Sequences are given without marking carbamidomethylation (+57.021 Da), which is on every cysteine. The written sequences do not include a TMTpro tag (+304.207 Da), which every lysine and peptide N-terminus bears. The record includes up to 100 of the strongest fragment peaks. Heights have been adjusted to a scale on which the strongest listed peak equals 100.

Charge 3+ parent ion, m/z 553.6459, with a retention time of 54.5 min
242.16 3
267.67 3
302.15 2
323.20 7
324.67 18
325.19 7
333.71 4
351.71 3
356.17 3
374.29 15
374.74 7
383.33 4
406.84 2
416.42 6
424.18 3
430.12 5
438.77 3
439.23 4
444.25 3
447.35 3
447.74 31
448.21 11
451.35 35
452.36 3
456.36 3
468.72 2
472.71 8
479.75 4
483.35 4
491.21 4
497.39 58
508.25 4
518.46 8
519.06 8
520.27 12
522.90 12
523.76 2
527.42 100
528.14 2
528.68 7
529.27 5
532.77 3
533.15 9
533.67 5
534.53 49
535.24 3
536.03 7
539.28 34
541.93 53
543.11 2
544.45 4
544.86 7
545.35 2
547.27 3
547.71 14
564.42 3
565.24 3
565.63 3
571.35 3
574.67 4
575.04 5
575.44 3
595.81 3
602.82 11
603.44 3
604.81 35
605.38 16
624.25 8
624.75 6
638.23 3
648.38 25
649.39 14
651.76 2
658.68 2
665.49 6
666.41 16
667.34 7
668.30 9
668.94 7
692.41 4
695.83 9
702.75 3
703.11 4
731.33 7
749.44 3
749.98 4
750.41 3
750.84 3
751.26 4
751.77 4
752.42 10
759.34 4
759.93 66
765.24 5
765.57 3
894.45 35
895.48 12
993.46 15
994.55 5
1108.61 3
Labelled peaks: y1 at 451.35 | y3 at 666.41 | b2 at 539.28 | b6 at 993.46 | b6++ at 497.39 | b8++ at 604.81 | y3-H2O at 648.38 | b4-H2O++ or y4-H2O++ at 374.29 | y5++ or b5++ at 447.74 | b5 or y5 at 894.45 | prec-H2O+++ at 547.71 | y1 iso1 at 452.36 | y3 iso1 at 667.34 | b6 iso1 at 994.55
Peptide call: YAPEEVNTK 99%
Intensity explained: 32%; From protein: DNA ligase (ligA, A0A291QFV7); Species: Streptomyces formicae; Precursor neutral mass: 1657.916 Da

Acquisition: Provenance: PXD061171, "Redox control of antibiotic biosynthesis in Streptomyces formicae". Organism(s): Streptomyces formicae. Sample details: material: whole-cell biomass; medium: SFM agar; time: 5 days growth. Cleavage enzyme: trypsin. Fragmentation was carried out by CID, with Orbitrap Eclipse as the instrument. The fragment scans are low resolution (about ±0.5 m/z).